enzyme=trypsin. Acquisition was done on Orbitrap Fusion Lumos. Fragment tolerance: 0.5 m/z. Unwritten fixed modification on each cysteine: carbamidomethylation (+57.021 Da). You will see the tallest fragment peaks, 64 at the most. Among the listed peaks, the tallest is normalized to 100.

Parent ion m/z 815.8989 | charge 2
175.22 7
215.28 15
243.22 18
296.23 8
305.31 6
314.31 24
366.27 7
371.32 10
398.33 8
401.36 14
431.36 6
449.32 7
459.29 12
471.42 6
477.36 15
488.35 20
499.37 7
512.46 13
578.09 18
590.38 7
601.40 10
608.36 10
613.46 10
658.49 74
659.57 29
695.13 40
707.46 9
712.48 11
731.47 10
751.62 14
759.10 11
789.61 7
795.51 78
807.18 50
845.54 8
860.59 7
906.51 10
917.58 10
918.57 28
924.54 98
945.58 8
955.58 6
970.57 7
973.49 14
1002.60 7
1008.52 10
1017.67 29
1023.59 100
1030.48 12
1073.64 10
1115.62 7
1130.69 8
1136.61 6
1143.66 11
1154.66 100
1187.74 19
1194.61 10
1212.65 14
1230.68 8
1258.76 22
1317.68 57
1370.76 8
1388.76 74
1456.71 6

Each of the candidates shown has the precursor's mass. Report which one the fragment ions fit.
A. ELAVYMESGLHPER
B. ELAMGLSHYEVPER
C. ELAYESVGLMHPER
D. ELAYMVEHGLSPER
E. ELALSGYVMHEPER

Candidate D.

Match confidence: 0.99
Fragment matches:
- 175.22: y1
- 215.28: a2
- 243.22: b2
- 296.23: b3-H2O
- 314.31: b3
- 398.33: y7(2+)
- 401.36: y3
- 449.32: a4
- 459.29: b4-H2O
- 471.42: y4-NH3
- 477.36: b4
- 488.35: y4
- 512.46: y9(2+)
- 578.09: y10(2+)
- 590.38: b5-H2O
- 601.40: y5
- 608.36: b5
- 658.49: y6
- 695.13: y12(2+)
- 707.46: b6
- 751.62: y13(2+)
- 795.51: y7
- 807.18: p-H2O(2+)
- 906.51: y8-H2O
- 924.54: y8
- 945.58: a8
- 955.58: b8-H2O
- 973.49: b8
- 1002.60: a9
- 1023.59: y9
- 1030.48: b9
- 1115.62: a10
- 1136.61: y10-H2O
- 1143.66: b10
- 1154.66: y10
- 1212.65: b11-H2O
- 1230.68: b11
- 1317.68: y11
- 1370.76: y12-H2O
- 1388.76: y12
- 1456.71: b13